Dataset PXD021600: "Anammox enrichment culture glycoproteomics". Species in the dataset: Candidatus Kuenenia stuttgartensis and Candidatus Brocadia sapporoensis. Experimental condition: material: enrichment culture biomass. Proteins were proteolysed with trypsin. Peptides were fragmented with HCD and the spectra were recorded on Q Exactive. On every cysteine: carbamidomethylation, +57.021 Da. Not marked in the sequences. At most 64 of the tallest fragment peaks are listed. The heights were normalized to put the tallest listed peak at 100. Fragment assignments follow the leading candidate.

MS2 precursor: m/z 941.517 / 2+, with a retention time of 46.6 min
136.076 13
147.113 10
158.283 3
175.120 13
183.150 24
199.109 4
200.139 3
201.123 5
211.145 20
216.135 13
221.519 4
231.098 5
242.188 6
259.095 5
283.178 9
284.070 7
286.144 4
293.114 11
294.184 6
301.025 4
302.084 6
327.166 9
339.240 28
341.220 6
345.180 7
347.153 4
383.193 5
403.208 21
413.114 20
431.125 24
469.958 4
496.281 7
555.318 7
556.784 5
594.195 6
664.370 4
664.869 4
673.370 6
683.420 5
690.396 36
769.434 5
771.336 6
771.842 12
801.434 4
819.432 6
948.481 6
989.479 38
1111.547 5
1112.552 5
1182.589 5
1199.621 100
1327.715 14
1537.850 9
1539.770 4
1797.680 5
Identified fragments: 175.120 y1 | 403.208 y3 | 989.479 y8 | 1199.621 y10 | 1327.715 y11 | 664.370 y11++ | 1537.850 y13 | 769.434 y13++ | 216.135 b2 | 345.180 b3 | 555.318 b5 | 683.420 b6 | 1182.589 y10-NH3 | 199.109 b2-NH3 | 327.166 b3-H2O | 183.150 internal PI-CO | 211.145 internal PI | 242.188 internal IK | 339.240 internal PIK | 664.869 y11++ isotope
Potential peptides:
  SKEPIKPIPINFDNNR [good]
Modifications: none
Chemical formula: C84H136N24O25
Theoretical neutral mass: 1881.0108 Da
Matched intensity: 55%
Bond coverage: 7 of 15
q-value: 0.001
From protein: Cytochrome c551 peroxidase (yhjA, Q1PZY5)
Taxon: Kuenenia stuttgartiensis
Order taken from the database: S1-K2, P4-I5, P7-I8, P9-D13